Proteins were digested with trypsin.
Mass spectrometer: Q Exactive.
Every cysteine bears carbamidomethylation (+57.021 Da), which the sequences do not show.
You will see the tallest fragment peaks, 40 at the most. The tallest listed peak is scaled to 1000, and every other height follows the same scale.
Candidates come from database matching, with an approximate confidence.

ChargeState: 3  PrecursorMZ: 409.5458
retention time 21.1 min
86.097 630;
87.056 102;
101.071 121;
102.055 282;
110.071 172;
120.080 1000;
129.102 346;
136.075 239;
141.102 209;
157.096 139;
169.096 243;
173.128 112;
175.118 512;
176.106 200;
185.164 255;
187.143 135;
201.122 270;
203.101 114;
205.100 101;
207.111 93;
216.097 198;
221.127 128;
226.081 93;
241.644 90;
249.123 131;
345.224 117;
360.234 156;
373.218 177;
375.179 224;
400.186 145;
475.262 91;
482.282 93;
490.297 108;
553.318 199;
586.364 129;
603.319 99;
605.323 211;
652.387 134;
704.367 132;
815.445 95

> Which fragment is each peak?
175.118 [y1+], 345.224 [y3+], 482.282 [y4+], 241.644 [y4++], 553.318 [y5+], 652.387 [y6+], 815.445 [y7+], 226.081 [b2-H2O+], 87.056 [a1+], 216.097 [a2+], 102.055 [E immonium], 110.071 [H immonium], 136.075 [Y immonium]

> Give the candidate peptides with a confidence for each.
NEPAYVAHVAR (0.99)
Probable co-eluting peptide: FTEFTQDGKR [z=3] - 249.123 [b2+], 360.234 [y3+], 475.262 [y4+], 603.319 [y5+], 704.367 [y6+]